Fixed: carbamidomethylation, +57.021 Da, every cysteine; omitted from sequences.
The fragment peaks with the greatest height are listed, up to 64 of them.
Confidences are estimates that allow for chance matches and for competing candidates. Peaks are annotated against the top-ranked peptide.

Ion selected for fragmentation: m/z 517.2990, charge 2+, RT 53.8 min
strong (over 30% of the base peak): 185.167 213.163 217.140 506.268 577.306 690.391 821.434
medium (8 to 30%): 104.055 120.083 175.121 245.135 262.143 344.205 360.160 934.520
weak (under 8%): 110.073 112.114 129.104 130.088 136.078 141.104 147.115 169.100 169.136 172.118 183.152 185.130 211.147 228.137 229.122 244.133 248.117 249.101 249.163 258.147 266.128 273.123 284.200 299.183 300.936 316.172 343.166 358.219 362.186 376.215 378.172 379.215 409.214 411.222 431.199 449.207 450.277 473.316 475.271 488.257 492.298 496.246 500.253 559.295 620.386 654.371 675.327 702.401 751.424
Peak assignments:
y1	147.115
y2	262.143
y3	409.214
y4	506.268
y5	577.306
y6	690.391
y7	821.434
y7 2+	411.222
y8	934.520
b2	213.163
b3	344.205
y1-H2O	129.104
y1-NH3	130.088
y2-H2O	244.133
y4-H2O	488.257
y5-H2O	559.295
a2	185.167
internal AP-CO	141.104
internal AP	169.100
internal IA	185.130
internal LM-CO	217.140
internal LM	245.135
internal MIA	316.172
internal LMI	358.219
internal PFD	360.160
internal APFD	431.199
immonium M	104.055
immonium F	120.083
Proposed sequence: VLMIAPFDK
Assignment confidence: firm
Molecular formula: C49H80N10O12S
Calculated monoisotopic mass: 1032.5678 Da
Mass error: +15.1 ppm
Bond coverage: 8 of 8
From protein: Ribosome-recycling factor (frr, A0A1D2L3J1)
Location: 64-72
Taxon: Brochothrix thermosphacta
Neutral mass: 1032.583 Da
Residues the ladder does not order: none

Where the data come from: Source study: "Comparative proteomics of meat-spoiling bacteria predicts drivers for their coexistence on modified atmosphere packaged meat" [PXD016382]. Conditions of this sample: material: bacterial cells; medium: meat simulation medium; time: exponential growth phase. The peptides come from proteins digested with trypsin. Mass spectrometer: Q Exactive HF-X. Fragmentation method: HCD.